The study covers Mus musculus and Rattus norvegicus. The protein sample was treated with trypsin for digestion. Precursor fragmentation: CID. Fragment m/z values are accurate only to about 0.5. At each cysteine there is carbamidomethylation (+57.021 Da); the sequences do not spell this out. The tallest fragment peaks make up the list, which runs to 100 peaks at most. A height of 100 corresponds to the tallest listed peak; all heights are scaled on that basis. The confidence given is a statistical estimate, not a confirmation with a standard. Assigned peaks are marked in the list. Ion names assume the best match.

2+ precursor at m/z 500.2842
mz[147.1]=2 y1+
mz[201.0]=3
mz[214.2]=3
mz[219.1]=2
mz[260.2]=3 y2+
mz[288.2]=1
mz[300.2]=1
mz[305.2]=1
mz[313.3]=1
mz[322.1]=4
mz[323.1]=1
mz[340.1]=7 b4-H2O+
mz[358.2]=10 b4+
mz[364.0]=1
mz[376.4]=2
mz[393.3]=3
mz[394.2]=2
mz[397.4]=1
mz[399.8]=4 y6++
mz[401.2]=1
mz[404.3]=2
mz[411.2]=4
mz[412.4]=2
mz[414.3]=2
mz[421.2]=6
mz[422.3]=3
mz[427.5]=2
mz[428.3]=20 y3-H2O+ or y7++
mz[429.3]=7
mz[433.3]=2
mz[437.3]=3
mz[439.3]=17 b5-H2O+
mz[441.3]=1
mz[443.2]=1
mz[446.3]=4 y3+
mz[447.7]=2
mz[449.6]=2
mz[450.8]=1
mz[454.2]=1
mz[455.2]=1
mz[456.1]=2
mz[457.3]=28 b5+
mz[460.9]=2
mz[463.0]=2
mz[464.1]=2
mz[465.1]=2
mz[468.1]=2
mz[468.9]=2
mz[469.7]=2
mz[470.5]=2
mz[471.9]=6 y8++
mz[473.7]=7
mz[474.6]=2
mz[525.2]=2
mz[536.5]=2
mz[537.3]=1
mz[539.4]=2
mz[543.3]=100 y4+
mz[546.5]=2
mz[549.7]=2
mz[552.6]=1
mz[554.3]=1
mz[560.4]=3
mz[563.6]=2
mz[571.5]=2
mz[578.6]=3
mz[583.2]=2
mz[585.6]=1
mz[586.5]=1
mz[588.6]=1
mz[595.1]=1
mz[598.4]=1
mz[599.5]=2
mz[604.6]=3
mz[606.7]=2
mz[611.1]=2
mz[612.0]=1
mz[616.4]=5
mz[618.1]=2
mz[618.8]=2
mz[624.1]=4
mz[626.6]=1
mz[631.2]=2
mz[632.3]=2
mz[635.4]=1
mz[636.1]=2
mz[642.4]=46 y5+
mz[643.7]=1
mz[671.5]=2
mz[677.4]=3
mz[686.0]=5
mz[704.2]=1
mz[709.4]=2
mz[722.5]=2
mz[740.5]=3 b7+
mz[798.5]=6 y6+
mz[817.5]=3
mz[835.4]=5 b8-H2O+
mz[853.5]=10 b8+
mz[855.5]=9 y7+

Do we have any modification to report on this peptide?
Yes, it is modified: formylation on K4.

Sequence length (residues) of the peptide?
The peptide is 9 residues long.

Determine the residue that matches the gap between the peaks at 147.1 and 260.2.
gap=113.1; residue=leucine or isoleucine (L/I); residue mass=113.1

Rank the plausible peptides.
GSGK[+27.9949]VPWLK, 90%